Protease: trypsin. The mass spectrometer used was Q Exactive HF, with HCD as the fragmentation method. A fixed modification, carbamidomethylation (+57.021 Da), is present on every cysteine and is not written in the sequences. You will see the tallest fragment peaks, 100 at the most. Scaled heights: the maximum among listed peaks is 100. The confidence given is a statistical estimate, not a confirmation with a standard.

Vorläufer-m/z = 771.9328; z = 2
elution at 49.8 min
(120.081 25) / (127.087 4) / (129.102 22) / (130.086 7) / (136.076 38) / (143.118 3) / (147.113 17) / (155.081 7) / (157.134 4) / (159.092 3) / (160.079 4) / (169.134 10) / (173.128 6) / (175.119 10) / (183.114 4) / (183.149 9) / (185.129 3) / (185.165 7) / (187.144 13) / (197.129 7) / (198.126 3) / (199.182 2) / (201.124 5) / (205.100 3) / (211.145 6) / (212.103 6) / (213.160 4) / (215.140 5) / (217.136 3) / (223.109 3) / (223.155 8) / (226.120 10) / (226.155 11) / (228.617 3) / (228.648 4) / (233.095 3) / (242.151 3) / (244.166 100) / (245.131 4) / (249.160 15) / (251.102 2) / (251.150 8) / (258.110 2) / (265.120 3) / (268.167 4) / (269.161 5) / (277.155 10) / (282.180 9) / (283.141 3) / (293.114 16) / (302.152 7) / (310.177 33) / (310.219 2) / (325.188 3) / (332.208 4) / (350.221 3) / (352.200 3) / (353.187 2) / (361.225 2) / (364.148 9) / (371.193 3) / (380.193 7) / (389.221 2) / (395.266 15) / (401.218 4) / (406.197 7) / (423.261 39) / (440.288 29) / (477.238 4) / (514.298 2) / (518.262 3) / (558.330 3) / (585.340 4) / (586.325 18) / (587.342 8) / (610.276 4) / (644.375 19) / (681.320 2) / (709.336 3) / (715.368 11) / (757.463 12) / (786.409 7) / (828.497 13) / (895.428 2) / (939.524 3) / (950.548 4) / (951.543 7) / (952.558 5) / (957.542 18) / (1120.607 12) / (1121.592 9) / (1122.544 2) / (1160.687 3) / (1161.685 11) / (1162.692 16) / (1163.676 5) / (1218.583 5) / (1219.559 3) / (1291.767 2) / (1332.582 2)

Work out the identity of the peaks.
| m/z | ion |
|---|---|
| 147.113 | y1 |
| 244.166 | y2 |
| 440.288 | y4 |
| 644.375 | y6 |
| 757.463 | y7 |
| 828.497 | y8 |
| 957.542 | y9 |
| 1120.607 | y10 |
| 310.177 | b3 |
| 423.261 | b4 |
| 586.325 | b5 |
| 715.368 | b6 |
| 786.409 | b7 |
| 129.102 | y1-H2O |
| 130.086 | y1-NH3 |
| 226.155 | y2-H2O |
| 939.524 | y9-H2O |
| 183.114 | a2 |
| 282.180 | a3 |
| 395.266 | a4 |
| 558.330 | a5 |
| 157.134 | int. AL-CO |
| 169.134 | int. PV-CO |
| 185.129 | int. AL |
| 185.165 | int. VL-CO |
| 197.129 | int. PV |
| 213.160 | int. VL |
| 217.136 | int. FP-CO |
| 242.151 | int. ALG |
| 245.131 | int. FP |
| 249.160 | int. LY-CO |
| 265.120 | int. YE-CO |
| 277.155 | int. LY |
| 293.114 | int. YE |
| 302.152 | int. GFP |
| 364.148 | int. YEA |
| 371.193 | int. EALG |
| 389.221 | int. ALGF |
| 401.218 | int. GFPV |
| 406.197 | int. LYE |
| 477.238 | int. LYEA |
| 120.081 | immonium F |
| 136.076 | immonium Y |

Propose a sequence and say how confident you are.
* (pyro)-QVVLYEALGFPVPK (99%)

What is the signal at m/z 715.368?
m/z 715.368 corresponds to b6, i.e. the first 6 residues (QVVLYE), charge 1+.

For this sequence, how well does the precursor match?
The error is +1.1 ppm relative to the theoretical m/z of 771.9320.

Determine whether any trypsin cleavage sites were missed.
There are none.

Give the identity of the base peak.
The m/z 244.166 peak is y2, meaning the last 2 residues (PK), charge 1+.